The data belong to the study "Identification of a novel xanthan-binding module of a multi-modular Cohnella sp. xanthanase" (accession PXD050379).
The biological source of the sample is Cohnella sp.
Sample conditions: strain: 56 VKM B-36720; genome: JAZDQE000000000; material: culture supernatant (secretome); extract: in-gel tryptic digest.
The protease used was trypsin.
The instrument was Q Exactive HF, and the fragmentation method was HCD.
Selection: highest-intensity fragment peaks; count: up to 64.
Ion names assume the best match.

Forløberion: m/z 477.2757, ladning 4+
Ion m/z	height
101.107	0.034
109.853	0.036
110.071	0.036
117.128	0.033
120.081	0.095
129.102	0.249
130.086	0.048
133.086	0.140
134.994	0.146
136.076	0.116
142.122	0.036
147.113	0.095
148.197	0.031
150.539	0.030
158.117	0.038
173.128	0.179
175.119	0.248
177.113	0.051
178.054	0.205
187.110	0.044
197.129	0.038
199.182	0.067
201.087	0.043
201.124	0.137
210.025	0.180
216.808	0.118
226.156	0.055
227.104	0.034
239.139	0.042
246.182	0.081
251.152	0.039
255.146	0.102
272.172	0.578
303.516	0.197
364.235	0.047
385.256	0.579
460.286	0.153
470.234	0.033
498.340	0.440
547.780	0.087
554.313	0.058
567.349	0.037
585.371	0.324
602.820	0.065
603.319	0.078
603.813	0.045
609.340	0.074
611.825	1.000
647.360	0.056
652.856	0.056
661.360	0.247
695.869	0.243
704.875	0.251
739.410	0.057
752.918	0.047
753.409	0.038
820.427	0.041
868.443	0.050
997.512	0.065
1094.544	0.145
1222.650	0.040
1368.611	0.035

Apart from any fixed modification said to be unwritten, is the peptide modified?
No reportable modification.

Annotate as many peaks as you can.
101.107 → a1
173.128 → internal IS-CO
175.119 → y1
201.124 → internal IS
226.156 → b2
227.104 → internal PE
255.146 → y2-NH3
272.172 → y2
385.256 → y3
498.340 → y4
554.313 → b10^2+
585.371 → y5
602.820 → b11-H2O^2+
603.319 → b11-H2O^2+ isotope
611.825 → b11^2+
661.360 → b12^2+
695.869 → b13-H2O^2+
704.875 → b13^2+
1222.650 → b11

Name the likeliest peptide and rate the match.
KPEEIRPISGDVSLLPR (near certain, 99%)

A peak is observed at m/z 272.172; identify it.
At m/z 272.172 the ion is y2, which denotes the last 2 residues (PR), charge 1+.

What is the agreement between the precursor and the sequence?
Error +2.8 ppm vs. calculated m/z 477.2744.